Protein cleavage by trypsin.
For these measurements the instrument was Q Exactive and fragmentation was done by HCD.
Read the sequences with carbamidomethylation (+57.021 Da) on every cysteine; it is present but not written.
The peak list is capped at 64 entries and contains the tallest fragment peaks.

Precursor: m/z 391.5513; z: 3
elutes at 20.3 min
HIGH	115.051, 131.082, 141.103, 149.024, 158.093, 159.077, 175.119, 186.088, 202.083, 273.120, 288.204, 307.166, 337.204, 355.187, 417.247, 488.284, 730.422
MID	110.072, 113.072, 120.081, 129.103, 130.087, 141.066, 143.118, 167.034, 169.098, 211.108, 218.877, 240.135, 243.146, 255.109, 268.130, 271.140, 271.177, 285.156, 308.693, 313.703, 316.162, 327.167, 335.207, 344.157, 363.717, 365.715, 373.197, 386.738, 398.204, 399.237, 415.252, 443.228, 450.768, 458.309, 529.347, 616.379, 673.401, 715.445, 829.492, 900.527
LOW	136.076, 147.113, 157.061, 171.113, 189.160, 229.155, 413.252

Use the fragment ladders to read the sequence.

Converting the precursor at m/z 391.5513 (3+) to neutral mass gives 1171.632 Da.

y ladder (C-terminus first), start = water + proton (19.018):
y1 175.119: +156.101 = R
y2 288.204: +113.085 = L/I
y3 417.247: +129.043 = E
y4 488.284: +71.037 = A
y? 730.422: +242.138 = possibly E + L/I, or K + N (order not shown)
y? 829.492: +99.070 = V
y? 900.527: +71.035 = A
Whole peptide (MH+) minus the last y ion: 272.11 = a stretch that the mass alone does not identify

b ladder, read from the N-terminal end, beginning with a proton (1.007):
b2 159.077: +158.070 = possibly A + S, or G + T (order not shown)
b3 273.120: +114.043 = N
b4 344.157: +71.037 = A
b5 443.228: +99.071 = V

Putting the steps together: [158.070 Da]NAV[242.138 Da]AELR. This is not a full sequence. Read L as L or I.

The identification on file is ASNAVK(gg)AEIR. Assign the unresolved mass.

AS accounts for the 158.070 gap (calc. 158.069).
K(gg) accounts for the 242.138 gap (calc. 242.138).
Calculated mass 1171.631 Da; observed 1171.632 Da.

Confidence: high
Peak identities: 175.119 y_1, 288.204 y_2, 417.247 y_3, 488.284 y_4, 730.422 y_5, 365.715 y_5^2, 829.492 y_6, 415.252 y_6^2, 900.527 y_7, 450.768 y_7^2, 159.077 b_2, 273.120 b_3, 344.157 b_4, 443.228 b_5, 158.093 y_1-NH3, 271.177 y_2-NH3, 399.237 y_3-H2O, 141.066 b_2-H2O, 255.109 b_3-H2O, 131.082 a_2, 316.162 a_4, 143.118 int AV-CO, 171.113 int AV, 186.088 int NA, 202.083 int SN, 285.156 int NAV, 413.252 int AVK(gg)